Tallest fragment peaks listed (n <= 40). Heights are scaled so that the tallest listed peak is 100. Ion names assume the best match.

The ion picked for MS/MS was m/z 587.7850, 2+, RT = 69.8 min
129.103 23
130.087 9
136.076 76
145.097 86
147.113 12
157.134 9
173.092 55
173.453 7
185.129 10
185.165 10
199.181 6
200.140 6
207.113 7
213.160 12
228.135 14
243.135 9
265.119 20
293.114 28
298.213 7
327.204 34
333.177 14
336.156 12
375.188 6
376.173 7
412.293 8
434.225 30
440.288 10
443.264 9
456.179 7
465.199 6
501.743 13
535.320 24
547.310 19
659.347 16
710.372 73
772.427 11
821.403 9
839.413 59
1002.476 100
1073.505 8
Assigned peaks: 147.113 [y1], 333.177 [y3], 434.225 [y4], 547.310 [y5], 710.372 [y6], 839.413 [y7], 1002.476 [y8], 501.743 [y8(2+)], 173.092 [b2], 336.156 [b3], 465.199 [b4], 129.103 [y1-H2O], 130.087 [y1-NH3], 821.403 [y7-H2O], 145.097 [a2], 265.119 [int YE-CO], 293.114 [int YE], 456.179 [int YEY], 136.076 [imm. Y]
Call: TAYEYITGEK
Reliability: high, 99%
Molecular formula: C53H79N11O19
Monoisotopic mass: 1173.5554 Da
Mass error: +0.1 ppm
Cleavages seen: 7 of 9
From protein: Rubredoxin (CLOSTASPAR_05409, C0D811)
Location: 313-322
Species: [Clostridium] asparagiforme
Order not fixed by the main ion series: T1-A2, G8-E9

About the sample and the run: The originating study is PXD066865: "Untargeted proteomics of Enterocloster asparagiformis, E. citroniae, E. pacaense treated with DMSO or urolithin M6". Proteins were digested with trypsin. Mass spectrometer used: Orbitrap Fusion.